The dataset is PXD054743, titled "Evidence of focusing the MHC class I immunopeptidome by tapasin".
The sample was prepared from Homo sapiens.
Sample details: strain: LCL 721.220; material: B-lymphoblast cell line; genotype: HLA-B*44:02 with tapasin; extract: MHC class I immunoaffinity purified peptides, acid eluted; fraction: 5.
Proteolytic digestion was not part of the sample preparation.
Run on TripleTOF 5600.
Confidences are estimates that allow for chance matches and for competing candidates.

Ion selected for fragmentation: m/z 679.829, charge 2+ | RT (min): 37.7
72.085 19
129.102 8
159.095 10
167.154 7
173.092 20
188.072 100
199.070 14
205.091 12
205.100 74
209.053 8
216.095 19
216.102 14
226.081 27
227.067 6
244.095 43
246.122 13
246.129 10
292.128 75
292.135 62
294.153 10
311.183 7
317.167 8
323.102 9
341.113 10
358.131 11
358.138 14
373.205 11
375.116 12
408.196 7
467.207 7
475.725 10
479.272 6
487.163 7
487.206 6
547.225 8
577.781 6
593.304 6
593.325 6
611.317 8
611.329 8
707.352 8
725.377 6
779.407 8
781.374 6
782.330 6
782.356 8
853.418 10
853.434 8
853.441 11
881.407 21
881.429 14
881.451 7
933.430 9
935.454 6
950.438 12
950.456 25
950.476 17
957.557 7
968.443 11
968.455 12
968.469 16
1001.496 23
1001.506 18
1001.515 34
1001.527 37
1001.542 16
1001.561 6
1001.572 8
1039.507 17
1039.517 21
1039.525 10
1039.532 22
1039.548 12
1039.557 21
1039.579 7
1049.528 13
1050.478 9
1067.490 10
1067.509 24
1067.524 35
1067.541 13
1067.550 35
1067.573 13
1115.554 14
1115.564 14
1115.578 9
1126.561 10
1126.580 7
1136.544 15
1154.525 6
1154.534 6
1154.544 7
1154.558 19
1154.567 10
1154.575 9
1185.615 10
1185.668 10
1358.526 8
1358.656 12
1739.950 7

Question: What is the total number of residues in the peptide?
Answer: A total of 12 residues.

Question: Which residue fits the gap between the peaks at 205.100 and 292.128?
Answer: It works out to 87.028, which fits serine (S) (residue mass 87.032).

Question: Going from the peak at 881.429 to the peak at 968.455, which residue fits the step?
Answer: That is a gap of 87.026, so it matches serine (S) (residue mass 87.032).

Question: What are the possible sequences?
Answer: NENPGRNVSVSW (confident)

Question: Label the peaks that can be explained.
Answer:
* 205.100 = y1
* 292.128 = y2
* 1001.515 = y9
* 1115.564 = y10
* 244.095 = b2
* 358.138 = b3
* 782.356 = b7
* 881.429 = b8
* 968.455 = b9
* 1067.524 = b10
* 1154.558 = b11
* 577.781 = b11²⁺
* 226.081 = b2-H2O
* 227.067 = b2-NH3
* 341.113 = b3-NH3
* 950.438 = b9-H2O
* 475.725 = b9-H2O²⁺
* 1049.528 = b10-H2O
* 1050.478 = b10-NH3
* 1136.544 = b11-H2O
* 216.095 = a2
* 853.434 = a8
* 1039.532 = a10
* 1126.561 = a11
* 1358.656 = prec
* 311.183 = internal PGR
* 611.329 = internal PGRNVS

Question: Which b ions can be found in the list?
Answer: b2, b3, b7, b8, b9, b10 and b11.